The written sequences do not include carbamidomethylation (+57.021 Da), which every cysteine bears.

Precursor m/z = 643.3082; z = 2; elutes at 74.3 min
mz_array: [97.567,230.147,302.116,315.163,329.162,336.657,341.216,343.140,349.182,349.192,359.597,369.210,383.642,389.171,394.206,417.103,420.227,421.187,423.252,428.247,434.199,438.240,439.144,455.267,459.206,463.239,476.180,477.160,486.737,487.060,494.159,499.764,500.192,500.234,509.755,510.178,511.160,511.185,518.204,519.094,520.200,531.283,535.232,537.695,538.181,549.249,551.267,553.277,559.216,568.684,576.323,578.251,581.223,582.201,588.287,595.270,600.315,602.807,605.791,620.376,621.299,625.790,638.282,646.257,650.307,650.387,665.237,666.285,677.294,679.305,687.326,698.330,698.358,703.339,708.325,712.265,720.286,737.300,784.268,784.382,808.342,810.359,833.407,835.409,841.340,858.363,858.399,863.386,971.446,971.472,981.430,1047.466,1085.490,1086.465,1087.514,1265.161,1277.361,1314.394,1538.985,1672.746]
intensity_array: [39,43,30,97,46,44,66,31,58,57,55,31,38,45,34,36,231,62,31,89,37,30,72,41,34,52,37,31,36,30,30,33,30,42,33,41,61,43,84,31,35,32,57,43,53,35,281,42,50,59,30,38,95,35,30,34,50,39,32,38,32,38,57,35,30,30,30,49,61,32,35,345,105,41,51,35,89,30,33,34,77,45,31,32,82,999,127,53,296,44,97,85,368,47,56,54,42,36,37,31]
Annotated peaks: y(3) 349.192; y(4) 420.227; y(5) 551.267; y(6) 698.330; y(7) 858.363; y(8) 971.446; y(9) 1085.490; b(3) 315.163; b(4) 428.247; b(5) 588.287; y(7)-NH3 841.340; internal LNL 341.216; internal LCF 421.187; internal CFM 439.144; internal CFMA 510.178; internal NLCF 535.232
Assignment: SLNLCFMAAMK
Probability correct: 99%
Mods: only the fixed ones
Chemical formula: C55H92N14O15S3
Precursor error: -0.8 ppm
Explained intensity: 46%
Bond coverage: 7 of 10
Order not fixed by the main ion series: S1-L2, A9-K11

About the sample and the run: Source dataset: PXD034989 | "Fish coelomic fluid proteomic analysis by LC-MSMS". Digest: trypsin. Which instrument? timsTOF Pro.